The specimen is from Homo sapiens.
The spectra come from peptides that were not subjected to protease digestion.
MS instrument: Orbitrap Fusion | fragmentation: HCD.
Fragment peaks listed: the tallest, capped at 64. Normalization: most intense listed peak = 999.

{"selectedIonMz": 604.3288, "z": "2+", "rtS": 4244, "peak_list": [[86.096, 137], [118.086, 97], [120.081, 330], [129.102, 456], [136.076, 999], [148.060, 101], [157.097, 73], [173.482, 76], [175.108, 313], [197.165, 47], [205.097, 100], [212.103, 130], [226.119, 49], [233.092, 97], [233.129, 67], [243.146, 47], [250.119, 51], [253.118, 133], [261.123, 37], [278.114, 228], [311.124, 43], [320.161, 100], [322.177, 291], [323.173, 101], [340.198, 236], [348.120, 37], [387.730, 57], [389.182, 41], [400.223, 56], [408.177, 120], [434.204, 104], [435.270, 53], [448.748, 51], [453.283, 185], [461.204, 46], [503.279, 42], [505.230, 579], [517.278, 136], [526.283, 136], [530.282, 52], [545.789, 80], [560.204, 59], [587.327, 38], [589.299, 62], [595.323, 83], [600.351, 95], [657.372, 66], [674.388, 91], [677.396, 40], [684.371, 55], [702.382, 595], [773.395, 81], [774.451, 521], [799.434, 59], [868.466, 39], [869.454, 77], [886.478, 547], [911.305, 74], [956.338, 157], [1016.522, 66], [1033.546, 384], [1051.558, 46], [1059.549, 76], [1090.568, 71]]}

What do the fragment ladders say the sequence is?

The neutral mass is 1206.643 Da for the 2+ precursor at m/z 604.3288.

y series (read from the C-terminus; start 19.018, water plus a proton):
y1 118.086: +99.068 = V
y2 175.108: +57.022 = G
y3 322.177: +147.069 = F
y 677.396: +355.219 = residues left unassigned
y 774.451: +97.055 = P
y 1051.558: +277.107 = a gap consistent with N + Y
The last y ion falls 156.09 short of MH+, which corresponds to a gap consistent with R, or G + V

The b series goes from the N-terminus, and its starting value is a proton (1.007):
b 157.097: +156.090 = a gap consistent with R, or G + V
b 320.161: +163.064 = Y
b 434.204: +114.043 = N
b 773.395: +339.191 = residues left unassigned
b 886.478: +113.083 = L/I
b 1033.546: +147.068 = F
b 1090.568: +57.022 = G
From the last b ion up to MH+ less water: 99.07 = V

From b 773.395, y 677.396 and the neutral mass: 242.13 = a gap consistent with E + L/I, or K + N

Partial sequence: (156.090 Da)YNP(242.13 Da)LFGV. Leu and Ile weigh the same, so both are written L.

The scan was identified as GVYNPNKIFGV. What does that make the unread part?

GV weighs 156.090, for the gap of 156.090.
NK weighs 242.138, for the gap of 242.13.
Peptide mass: 1206.640 Da (calculated).

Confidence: 99%
Fragment assignments: {"118.09": "y1", "175.11": "y2", "322.18": "y3", "677.40": "y6", "774.45": "y7", "387.73": "y7++", "1051.56": "y9", "526.28": "y9++", "157.10": "b2", "320.16": "b3", "434.20": "b4", "773.40": "b7", "886.48": "b8", "1033.55": "b9", "517.28": "b9++", "1090.57": "b10", "545.79": "b10++", "868.47": "b8-H2O", "869.45": "b8-NH3", "1016.52": "b9-NH3", "129.10": "a2", "595.32": "precursor-H2O++", "205.10": "int FG", "212.10": "int NP", "243.15": "int NK", "250.12": "int YN-CO", "278.11": "int YN", "340.20": "int PNK", "453.28": "int PNKI", "600.35": "int PNKIF", "657.37": "int PNKIFG", "86.10": "imm L/I", "120.08": "imm F", "136.08": "imm Y"}